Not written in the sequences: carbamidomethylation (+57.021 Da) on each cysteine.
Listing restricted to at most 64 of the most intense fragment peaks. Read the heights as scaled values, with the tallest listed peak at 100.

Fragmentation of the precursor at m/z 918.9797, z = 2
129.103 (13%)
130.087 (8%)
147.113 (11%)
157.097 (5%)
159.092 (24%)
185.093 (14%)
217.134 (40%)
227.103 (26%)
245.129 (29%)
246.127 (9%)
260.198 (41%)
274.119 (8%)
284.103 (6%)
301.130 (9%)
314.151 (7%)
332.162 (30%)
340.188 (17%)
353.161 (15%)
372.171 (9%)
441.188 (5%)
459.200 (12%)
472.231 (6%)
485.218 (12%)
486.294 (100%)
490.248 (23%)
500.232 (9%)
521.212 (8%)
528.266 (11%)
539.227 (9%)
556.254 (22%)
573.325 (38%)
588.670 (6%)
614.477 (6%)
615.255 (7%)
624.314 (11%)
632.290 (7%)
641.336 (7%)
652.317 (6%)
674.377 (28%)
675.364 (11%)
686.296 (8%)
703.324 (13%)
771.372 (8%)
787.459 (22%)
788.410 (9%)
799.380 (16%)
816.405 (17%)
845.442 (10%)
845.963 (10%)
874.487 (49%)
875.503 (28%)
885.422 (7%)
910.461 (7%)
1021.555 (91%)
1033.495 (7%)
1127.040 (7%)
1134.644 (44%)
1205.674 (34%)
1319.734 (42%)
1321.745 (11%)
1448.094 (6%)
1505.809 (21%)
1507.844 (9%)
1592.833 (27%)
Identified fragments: y1-18 = 129.103 | y1-17 = 130.087 | y1 = 147.113 | int(PS-28) = 157.097 | immonium W = 159.092 | int(PS) = 185.093 | a2 = 217.134 | int(PE) = 227.103 | b2 = 245.129 | int(SW-28) = 246.127 | y2 = 260.198 | int(SW) = 274.119 | int(WN) = 301.130 | b3-18 = 314.151 | b3 = 332.162 | int(PEL) = 340.188 | int(WNA) = 372.171 | int(SWNA) = 459.200 | int(PSWN) = 485.218 | y4 = 486.294 | b4-18 = 500.232 | int(PSWNA) = 556.254 | y5 = 573.325 | b5-17 = 615.255 | b5 = 632.290 | y6 = 674.377 | b6-17 = 686.296 | b6 = 703.324 | y7 = 787.459 | y14-17(2+) = 788.410 | b7-17 = 799.380 | b7 = 816.405 | y15(2+) = 845.442 | y8 = 874.487 | precursor-17(2+) = 910.461 | y9 = 1021.555 | b9-17 = 1033.495 | y10 = 1134.644 | y11 = 1205.674 | y12 = 1319.734 | y13 = 1505.809 | y14 = 1592.833
Assignment: FPSWNALFSLTSPELK, 99%
Modified residues: none | Chemical formula: C88H129N19O24 | Matched intensity: 81% | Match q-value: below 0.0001

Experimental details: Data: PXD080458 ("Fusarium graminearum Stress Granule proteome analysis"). Biological source: Fusarium graminearum. The sample was digested using trypsin. Acquisition was done on Q Exactive.